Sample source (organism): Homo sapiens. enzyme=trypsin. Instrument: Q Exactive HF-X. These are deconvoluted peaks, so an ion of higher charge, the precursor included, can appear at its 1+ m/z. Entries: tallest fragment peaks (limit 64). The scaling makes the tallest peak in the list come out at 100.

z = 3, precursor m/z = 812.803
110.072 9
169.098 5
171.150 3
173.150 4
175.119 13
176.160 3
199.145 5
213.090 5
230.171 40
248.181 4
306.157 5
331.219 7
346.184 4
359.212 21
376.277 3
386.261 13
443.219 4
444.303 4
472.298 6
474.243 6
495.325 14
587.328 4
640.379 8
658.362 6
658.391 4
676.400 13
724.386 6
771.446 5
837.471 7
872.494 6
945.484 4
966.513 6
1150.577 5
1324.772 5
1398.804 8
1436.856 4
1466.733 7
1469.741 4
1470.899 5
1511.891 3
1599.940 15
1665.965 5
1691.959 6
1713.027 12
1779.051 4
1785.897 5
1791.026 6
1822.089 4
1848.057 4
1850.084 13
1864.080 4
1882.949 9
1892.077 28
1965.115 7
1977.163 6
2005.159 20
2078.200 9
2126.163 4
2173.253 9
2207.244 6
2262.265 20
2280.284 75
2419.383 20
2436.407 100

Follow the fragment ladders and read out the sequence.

In neutral form, the 3+ precursor at m/z 812.803 has a mass of 2435.387 Da.

For the y series, read from the C-terminus and start from water plus a proton (19.018):
y1 175.119: +156.101 = R
y3 346.184: +171.065 = a gap that may be G + N (this step gives no order)
y4 474.243: +128.059 = Q
y5 587.328: +113.085 = L/I
y6 724.386: +137.058 = H
y7 837.471: +113.085 = L/I
y8 966.513: +129.042 = E
y10 1436.856: +470.343 = a gap that may be K(+229.16) + L/I (this step gives no order)
y12 1665.965: +229.109 = a gap that may be Q + T (this step gives no order)
y13 1779.051: +113.086 = L/I
y? 1965.115: +186.064 = a gap that may be W, or A + D, or E + G (this step gives no order)
y? 2078.200: +113.085 = L/I
Going from the last y ion to the whole peptide (MH+): 358.19 = E with the terminal +229.16

The b series goes from the N-terminus, and its starting value is a proton (1.007):
b1 359.212: +358.205 = E with the terminal +229.16
b2 472.298: +113.086 = L/I
b? 658.362: +186.064 = a gap that may be W, or A + D, or E + G (this step gives no order)
b? 771.446: +113.084 = L/I
b? 872.494: +101.048 = T
b? 1470.899: +598.405 = a gap (residues unknown)
b? 1599.940: +129.041 = E
b? 1713.027: +113.087 = L/I
b? 1850.084: +137.057 = H

Joining the ladders at b 872.494 and y 1436.856: 128.05 = Q

Reading, N- to C-terminus: [TMT6plex]-EL<gap 186.064>LTQ<gap 470.343>ELHLQ<gap 171.065>R (unresolved stretches are given as masses). L is written for L/I.

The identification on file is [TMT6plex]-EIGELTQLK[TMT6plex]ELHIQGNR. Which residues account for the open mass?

Gap 186.064 -> GE (186.064)
Gap 470.343 -> LK[TMT6plex] (470.342)
Gap 171.065 -> GN (171.064)
The peptide's calculated mass is 2435.390 Da.

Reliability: firm
Peak labels:
175.119	y1
346.184	y3
474.243	y4
587.328	y5
724.386	y6
837.471	y7
966.513	y8
1436.856	y10
1665.965	y12
1779.051	y13
1965.115	y15
2078.200	y16
359.212	b1
472.298	b2
658.362	b4
771.446	b5
872.494	b6
1470.899	b9
1599.940	b10
1713.027	b11
1850.084	b12
331.219	a1
444.303	a2
1822.089	a12
2436.407	precursor
110.072	immonium H
230.171	whole tag